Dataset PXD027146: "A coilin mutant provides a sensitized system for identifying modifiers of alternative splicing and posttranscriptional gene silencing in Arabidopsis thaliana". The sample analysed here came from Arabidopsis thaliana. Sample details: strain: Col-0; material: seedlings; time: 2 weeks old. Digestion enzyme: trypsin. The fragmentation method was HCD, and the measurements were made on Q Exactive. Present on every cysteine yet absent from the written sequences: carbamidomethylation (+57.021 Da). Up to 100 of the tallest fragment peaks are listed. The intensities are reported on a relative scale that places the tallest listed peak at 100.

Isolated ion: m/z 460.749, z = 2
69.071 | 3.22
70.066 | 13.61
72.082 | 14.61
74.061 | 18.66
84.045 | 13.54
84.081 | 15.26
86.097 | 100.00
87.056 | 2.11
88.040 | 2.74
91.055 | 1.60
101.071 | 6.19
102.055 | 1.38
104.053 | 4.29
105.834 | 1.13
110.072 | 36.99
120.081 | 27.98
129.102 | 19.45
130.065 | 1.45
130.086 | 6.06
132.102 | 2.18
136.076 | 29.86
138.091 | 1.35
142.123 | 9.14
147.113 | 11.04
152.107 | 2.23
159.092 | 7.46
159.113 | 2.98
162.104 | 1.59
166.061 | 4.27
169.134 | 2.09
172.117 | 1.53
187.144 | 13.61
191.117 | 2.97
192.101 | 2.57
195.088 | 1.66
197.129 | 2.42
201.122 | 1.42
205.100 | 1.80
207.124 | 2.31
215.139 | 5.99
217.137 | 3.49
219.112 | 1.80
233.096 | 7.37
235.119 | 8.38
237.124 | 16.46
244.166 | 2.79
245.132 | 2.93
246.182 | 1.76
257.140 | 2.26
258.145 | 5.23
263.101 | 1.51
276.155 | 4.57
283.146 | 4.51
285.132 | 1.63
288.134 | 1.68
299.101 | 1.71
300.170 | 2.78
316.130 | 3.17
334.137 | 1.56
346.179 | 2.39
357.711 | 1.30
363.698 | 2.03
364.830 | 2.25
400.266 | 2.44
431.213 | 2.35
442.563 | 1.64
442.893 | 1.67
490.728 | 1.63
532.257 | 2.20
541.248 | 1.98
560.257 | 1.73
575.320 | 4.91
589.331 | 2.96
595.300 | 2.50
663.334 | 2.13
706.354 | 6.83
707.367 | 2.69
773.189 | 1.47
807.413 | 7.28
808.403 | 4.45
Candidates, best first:
- ITMIWEK	0.95
Modifications: none
Bonds covered: 5 of 6
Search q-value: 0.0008
Peak identities: 74.061 is immonium T; 84.045 is immonium E-H2O; 84.081 is immonium K-NH3; 86.097 is immonium L/I; 102.055 is immonium E; 104.053 is immonium M; 129.102 is y1-H2O; 130.086 is y1-NH3; 147.113 is y1; 159.092 is immonium W; 187.144 is a2; 197.129 is b2-H2O; 215.139 is b2; 258.145 is y2-H2O; 276.155 is y2; 346.179 is b3; 431.213 is int(MIW); 532.257 is int(TMIW); 560.257 is int(MIWE); 575.320 is y4; 706.354 is y5; 807.413 is y6